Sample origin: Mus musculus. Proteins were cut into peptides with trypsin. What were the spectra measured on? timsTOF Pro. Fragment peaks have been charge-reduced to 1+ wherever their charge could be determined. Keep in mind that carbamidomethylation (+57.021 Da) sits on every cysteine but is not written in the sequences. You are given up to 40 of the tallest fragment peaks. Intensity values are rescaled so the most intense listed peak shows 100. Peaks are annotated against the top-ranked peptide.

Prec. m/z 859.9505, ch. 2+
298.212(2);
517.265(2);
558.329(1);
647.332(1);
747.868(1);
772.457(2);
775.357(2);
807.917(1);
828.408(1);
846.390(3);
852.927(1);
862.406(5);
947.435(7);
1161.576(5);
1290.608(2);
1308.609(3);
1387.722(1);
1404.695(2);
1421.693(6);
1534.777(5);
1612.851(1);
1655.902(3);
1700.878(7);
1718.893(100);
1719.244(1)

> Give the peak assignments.
517.265 = y4 | 775.357 = y6 +EE | 846.390 = y7 +A | 947.435 = y8 +T | 1161.576 = y9 +K[hydroxyisobutyryl] | 1308.609 = y10 +M[Oxidation] | 1421.693 = y11 +L | 1534.777 = y12 +I | 298.212 = b3 +LAI | 558.329 = b5 +LM[Oxidation] | 772.457 = b6 +K[hydroxyisobutyryl] | 1290.608 = y10-H2O | 1718.893 = prec

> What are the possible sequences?
LAILM[Oxidation]K[hydroxyisobutyryl]TAEENLDR
Conf.: probable

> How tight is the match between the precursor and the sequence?
Expected m/z 859.9533; deviation -3.2 ppm.

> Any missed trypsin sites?
Zero.